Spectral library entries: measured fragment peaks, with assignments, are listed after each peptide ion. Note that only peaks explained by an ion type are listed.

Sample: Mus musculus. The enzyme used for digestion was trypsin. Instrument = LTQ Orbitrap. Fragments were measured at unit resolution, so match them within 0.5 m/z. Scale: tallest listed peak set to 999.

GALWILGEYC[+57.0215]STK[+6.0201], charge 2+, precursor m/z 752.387
501.37 -> 153 (y4)
513.12 -> 83 (a5)
541.10 -> 256 (b5)
654.23 -> 628 (b6)
664.28 -> 130 (y5)
711.46 -> 142 (b7)
793.29 -> 238 (y6)
822.30 -> 76 (b8-H2O)
840.19 -> 162 (b8)
850.32 -> 999 (y7)
963.30 -> 500 (y8)
1076.43 -> 167 (y9)
1262.49 -> 75 (y10)
Reliability: high

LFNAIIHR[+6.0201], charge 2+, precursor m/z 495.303
181.23 -> 74 (y1)
233.29 -> 109 (a2)
261.14 -> 57 (b2)
318.30 -> 119 (y2)
365.44 -> 204 (y6++)
429.25 -> 23 (b4-NH3)
431.42 -> 289 (y3)
432.49 -> 32 (y3 isotope)
438.92 -> 139 (y7++)
446.20 -> 114 (b4)
486.46 -> 999 (parent-H2O++)
541.49 -> 59 (b5-H2O)
544.40 -> 211 (y4)
545.54 -> 58 (y4 isotope)
615.52 -> 180 (y5)
616.66 -> 33 (y5 isotope)
655.43 -> 252 (b6-NH3)
656.32 -> 58 (b6-NH3 isotope)
672.35 -> 25 (b6)
729.50 -> 535 (y6)
730.57 -> 127 (y6 isotope)
809.61 -> 61 (b7)
810.59 -> 26 (b7 isotope)
Reliability: high

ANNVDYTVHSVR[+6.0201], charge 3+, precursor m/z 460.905
186.04 -> 101 (b2)
252.83 -> 28 (y4++)
300.16 -> 39 (b3)
352.64 -> 114 (y6++)
382.18 -> 38 (b4-NH3)
399.06 -> 159 (b4)
434.38 -> 215 (y7++)
491.92 -> 999 (y8++)
504.31 -> 27 (y4)
541.47 -> 553 (y9++)
589.61 -> 118 (y10-H2O++ or y10-NH3++)
598.46 -> 977 (y10++)
655.45 -> 63 (y11++)
Reliability: high

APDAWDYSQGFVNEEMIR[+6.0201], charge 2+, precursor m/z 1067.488
425.22 -> 150 (y3)
554.19 -> 159 (y4)
638.23 -> 175 (b6-H2O)
656.37 -> 258 (b6)
683.35 -> 116 (y5)
797.41 -> 293 (y6)
819.13 -> 103 (b7)
896.49 -> 345 (y7)
1016.37 -> 106 (b9-H2O)
1034.18 -> 290 (b9)
1043.46 -> 318 (y8)
1091.17 -> 86 (b10)
1100.45 -> 999 (y9)
1211.43 -> 188 (y10-NH3)
1228.63 -> 376 (y10)
1315.58 -> 783 (y11)
1319.55 -> 82 (b12-H2O)
1337.35 -> 179 (b12)
1478.59 -> 382 (y12)
1562.65 -> 91 (b14-H2O)
1580.66 -> 112 (b14)
1593.41 -> 688 (y13)
1779.69 -> 140 (y14)
Reliability: high